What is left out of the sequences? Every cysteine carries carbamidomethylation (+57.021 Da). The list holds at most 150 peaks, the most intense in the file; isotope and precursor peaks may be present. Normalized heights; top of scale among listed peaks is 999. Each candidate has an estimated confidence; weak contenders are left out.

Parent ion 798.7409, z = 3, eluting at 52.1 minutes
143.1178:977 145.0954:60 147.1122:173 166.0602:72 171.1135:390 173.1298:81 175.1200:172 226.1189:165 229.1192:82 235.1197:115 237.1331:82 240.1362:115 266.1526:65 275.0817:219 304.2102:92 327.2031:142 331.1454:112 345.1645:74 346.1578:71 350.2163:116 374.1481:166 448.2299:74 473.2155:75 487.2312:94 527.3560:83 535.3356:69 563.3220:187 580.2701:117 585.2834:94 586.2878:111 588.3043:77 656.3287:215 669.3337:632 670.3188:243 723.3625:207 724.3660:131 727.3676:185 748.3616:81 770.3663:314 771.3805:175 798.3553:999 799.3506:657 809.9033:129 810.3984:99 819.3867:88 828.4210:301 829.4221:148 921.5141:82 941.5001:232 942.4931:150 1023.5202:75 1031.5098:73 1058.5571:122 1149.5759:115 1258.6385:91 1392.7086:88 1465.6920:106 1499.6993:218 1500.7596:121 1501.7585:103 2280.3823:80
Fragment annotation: y1 = 175.1200; y3 = 448.2299; y4 = 585.2834; y5 = 656.3287; y6 = 727.3676; y7 = 828.4210; y8 = 941.5001; y9-NH3 = 1023.5202; y7 M+1 = 829.4221
ID: HFCGGTLIHPSFVLTAAHCLR
Certainty: 90%
Modifications: only the fixed ones; Chemical formula: C107H164N32O27S2; Error: +5.2 ppm; Intensity explained: 14%; Protein match: Myeloblastin (PRTN3, P24158); Residues: 54-74; Species: Homo sapiens; Neutral mass: 2393.201 Da; Order not shown by the fragments: H1-V13, C19-L20

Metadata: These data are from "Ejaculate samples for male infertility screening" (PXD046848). Species sampled: Homo sapiens. Sample conditions: material: spermatozoa; clinical group: healthy normozoospermic fertile. Digest: trypsin. Measured on Q Exactive HF.